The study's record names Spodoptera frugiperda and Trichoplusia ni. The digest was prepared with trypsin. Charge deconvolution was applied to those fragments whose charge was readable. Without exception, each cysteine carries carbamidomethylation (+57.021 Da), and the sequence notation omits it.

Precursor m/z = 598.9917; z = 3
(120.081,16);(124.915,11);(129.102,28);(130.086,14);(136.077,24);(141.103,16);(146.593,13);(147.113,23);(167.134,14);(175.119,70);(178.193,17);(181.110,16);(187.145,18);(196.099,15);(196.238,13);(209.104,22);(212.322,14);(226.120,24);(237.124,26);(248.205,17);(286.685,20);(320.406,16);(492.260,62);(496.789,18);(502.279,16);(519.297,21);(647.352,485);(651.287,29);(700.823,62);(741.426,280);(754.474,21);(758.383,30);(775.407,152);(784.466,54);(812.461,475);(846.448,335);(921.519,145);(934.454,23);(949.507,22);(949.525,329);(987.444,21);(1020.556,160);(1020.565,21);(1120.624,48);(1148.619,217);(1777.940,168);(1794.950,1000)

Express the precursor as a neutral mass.
1793.953 Da, the result of (m/z minus 1.00728) times 3.

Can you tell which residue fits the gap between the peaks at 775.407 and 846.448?
Difference 71.041, in line with alanine (A) (residue mass 71.037).

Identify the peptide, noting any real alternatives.
RLQLTEAHAQPVFER [99%]

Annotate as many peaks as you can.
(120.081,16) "F immonium";(124.915,11) "?";(129.102,28) "?";(130.086,14) "?";(136.077,24) "?";(141.103,16) "?";(146.593,13) "?";(147.113,23) "?";(167.134,14) "?";(175.119,70) "y1";(178.193,17) "?";(181.110,16) "internal AH-28";(187.145,18) "?";(196.099,15) "?";(196.238,13) "?";(209.104,22) "internal AH";(212.322,14) "?";(226.120,24) "y3^2+";(237.124,26) "?";(248.205,17) "?";(286.685,20) "?";(320.406,16) "?";(492.260,62) "y8^2+";(496.789,18) "?";(502.279,16) "b9-17^2+";(519.297,21) "?";(647.352,485) "y5";(651.287,29) "?";(700.823,62) "?";(741.426,280) "b6";(754.474,21) "?";(758.383,30) "y6-17";(775.407,152) "y6";(784.466,54) "a7";(812.461,475) "b7";(846.448,335) "y7";(921.519,145) "?";(934.454,23) "?";(949.507,22) "?";(949.525,329) "b8";(987.444,21) "?";(1020.556,160) "b9";(1020.565,21) "?";(1120.624,48) "a10";(1148.619,217) "b10";(1777.940,168) "?";(1794.950,1000) "?"

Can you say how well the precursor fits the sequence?
Calculated m/z 598.9918 implies an error of -0.2 ppm.

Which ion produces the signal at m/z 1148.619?
m/z 1148.619: b10, the first 10 residues (RLQLTEAHAQ), charge 1+.